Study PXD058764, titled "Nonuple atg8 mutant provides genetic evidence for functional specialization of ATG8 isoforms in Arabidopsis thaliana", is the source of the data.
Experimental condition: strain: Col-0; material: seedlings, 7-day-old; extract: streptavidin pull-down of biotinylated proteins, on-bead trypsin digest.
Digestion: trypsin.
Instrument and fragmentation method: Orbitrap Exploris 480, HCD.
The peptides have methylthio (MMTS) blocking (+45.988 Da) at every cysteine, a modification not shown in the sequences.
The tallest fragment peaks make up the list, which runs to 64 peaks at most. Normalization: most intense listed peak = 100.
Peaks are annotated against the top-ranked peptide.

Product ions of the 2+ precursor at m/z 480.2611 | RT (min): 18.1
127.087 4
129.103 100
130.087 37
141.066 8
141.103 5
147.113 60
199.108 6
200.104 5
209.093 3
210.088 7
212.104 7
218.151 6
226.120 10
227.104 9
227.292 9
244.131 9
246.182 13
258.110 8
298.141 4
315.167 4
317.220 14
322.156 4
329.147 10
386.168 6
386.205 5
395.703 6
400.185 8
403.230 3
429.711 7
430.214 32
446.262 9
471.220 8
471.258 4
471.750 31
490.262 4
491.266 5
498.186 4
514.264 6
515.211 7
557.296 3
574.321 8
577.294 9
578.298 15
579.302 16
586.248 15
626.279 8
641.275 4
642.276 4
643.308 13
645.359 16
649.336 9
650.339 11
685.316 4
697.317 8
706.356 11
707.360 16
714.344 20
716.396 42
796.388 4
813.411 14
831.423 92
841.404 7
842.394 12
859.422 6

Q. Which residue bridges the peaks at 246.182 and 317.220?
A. The residue matching the gap of 71.038 is alanine (A), residue mass 71.037.

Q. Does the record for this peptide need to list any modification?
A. Modifications to report: none.

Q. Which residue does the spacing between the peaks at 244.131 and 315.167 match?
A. The residue matching the gap of 71.036 is alanine (A), residue mass 71.037.

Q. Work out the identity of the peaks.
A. 147.113 -> y1, 246.182 -> y2, 317.220 -> y3, 446.262 -> y4, 574.321 -> y5, 645.359 -> y6, 716.396 -> y7, 831.423 -> y8, 244.131 -> b2, 315.167 -> b3, 386.205 -> b4, 514.264 -> b5, 643.308 -> b6, 322.156 -> b6++, 714.344 -> b7, 813.411 -> b8, 129.103 -> y1-H2O, 130.087 -> y1-NH3, 557.296 -> y5-NH3, 226.120 -> b2-H2O, 227.104 -> b2-NH3, 298.141 -> b3-NH3, 626.279 -> b6-NH3, 697.317 -> b7-NH3, 796.388 -> b8-NH3, 471.258 -> parent-H2O++, 471.750 -> parent-NH3++, 200.104 -> internal-AQ, 258.110 -> internal-QE, 329.147 -> internal-AQE, 386.168 -> internal-DAAQ, 400.185 -> internal-AAQE

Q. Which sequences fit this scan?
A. KDAAQEAVK
How sure: 0.99
Not ruled out: none

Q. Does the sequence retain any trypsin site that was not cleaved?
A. 1: after K1.

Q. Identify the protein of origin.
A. Large ribosomal subunit protein eL24z (RPL24A, Q42347), residues 63 to 71; the same sequence is also encoded elsewhere (other genes: 3).

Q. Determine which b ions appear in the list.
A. b2, b3, b4, b5, b6, b7 and b8.

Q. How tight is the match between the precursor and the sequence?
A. Taking 480.2615 as the calculated m/z, the error equals -0.7 ppm.